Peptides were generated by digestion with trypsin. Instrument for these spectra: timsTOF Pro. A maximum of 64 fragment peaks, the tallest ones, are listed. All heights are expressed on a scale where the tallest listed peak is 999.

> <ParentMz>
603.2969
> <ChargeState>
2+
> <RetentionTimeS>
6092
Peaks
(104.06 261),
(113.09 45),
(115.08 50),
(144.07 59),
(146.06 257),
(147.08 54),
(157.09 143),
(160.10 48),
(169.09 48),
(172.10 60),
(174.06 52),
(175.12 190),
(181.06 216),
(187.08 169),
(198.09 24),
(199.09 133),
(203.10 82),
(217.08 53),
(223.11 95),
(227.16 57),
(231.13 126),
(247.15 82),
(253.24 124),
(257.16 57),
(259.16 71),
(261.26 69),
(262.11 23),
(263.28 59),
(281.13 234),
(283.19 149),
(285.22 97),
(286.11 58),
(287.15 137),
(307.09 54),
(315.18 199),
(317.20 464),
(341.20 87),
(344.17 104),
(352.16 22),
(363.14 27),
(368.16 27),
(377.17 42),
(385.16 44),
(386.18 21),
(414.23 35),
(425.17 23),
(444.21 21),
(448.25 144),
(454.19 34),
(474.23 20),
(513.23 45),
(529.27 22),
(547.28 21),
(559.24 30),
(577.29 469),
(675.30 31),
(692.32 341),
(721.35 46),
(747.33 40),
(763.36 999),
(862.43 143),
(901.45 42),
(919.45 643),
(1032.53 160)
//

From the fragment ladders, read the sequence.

Precursor m/z = 603.2969, charge = 2+, neutral mass = 1204.579 Da.

For the y series, read from the C-terminus and start from water plus a proton (19.018):
y1 175.12: +156.10 = R
y ion 448.25: +273.13 = a gap that fits C(+57.02) + L/I, or S + W (order open)
y ion 577.29: +129.04 = E
y ion 692.32: +115.03 = D
y ion 763.36: +71.04 = A
y ion 862.43: +99.07 = V
y ion 919.45: +57.02 = G
y ion 1032.53: +113.08 = L/I
Delta mass, final y ion to intact peptide (MH+): 173.06 = M with the terminal +42.01

For the b series, read from the N-terminus and start from a proton (1.007):
b1 174.06: +173.05 = M with the terminal +42.01
b2 287.15: +113.09 = L/I
b3 344.17: +57.02 = G

Putting the steps together: [Acetyl]-MLGVADE<gap 273.13>R. This is not a full sequence. Any L could be I.

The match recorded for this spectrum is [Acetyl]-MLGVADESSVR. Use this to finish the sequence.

The gap of 273.13 is SSV, calculated 273.132.
The whole peptide comes to 1204.576 Da, against 1204.579 measured.

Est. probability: 99%
Peak annotations: y1 at 175.12 | y4 at 448.25 | y5 at 577.29 | y6 at 692.32 | y7 at 763.36 | y8 at 862.43 | y9 at 919.45 | y10 at 1032.53 | b1 at 174.06 | b2 at 287.15 | b3 at 344.17 | y2-NH3 at 257.16 | y6-NH3 at 675.30 | y9-H2O at 901.45 | a1 at 146.06 | Imm-M at 104.06